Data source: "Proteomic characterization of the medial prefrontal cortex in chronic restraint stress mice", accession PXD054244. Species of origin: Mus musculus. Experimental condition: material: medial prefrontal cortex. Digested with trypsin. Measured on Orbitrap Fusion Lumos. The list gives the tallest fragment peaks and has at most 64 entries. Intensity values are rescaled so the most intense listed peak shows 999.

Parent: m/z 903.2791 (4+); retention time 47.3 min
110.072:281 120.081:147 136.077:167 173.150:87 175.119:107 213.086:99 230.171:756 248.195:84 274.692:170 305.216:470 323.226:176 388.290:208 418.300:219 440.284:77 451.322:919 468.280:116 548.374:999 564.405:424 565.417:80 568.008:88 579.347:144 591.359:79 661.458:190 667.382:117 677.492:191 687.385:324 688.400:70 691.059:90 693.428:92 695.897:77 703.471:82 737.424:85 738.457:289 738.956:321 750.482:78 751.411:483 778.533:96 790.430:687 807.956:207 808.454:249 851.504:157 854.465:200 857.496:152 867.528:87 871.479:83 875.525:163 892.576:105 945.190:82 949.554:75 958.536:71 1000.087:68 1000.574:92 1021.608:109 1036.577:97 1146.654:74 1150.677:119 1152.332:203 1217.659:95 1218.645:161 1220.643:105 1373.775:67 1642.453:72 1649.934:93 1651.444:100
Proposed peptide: (+304.21)-YK(+304.21)QETDQLVSNLK(+304.21)EENTLLK(+304.21)
Est. probability: 99%
Modified residues: a TMTpro tag on the N-terminus, a TMTpro tag on K2, a TMTpro tag on K13 and a TMTpro tag on K20 | Chemical formula: C136[13C]28H273N31[15N]8O49 | Calculated mass: 3609.0772 Da | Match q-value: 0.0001 | From protein: Unconventional myosin-Va (Myo5a, Q99104) | Taxon: Mus musculus | Order not fixed by the main ion series: K2-E4, T5-D6, S10-K13
Peak annotations:
136.077: immonium Y
305.216: intact tag
440.284: a1
451.322: y1
468.280: b1
564.405: y2
579.347: b4++
677.492: y3
687.385: b6++
751.411: b7++
778.533: y4
807.956: b8++
808.454: b8++ M+1
857.496: b9++
892.576: y5
1021.608: y6
1150.677: y7
1373.775: b6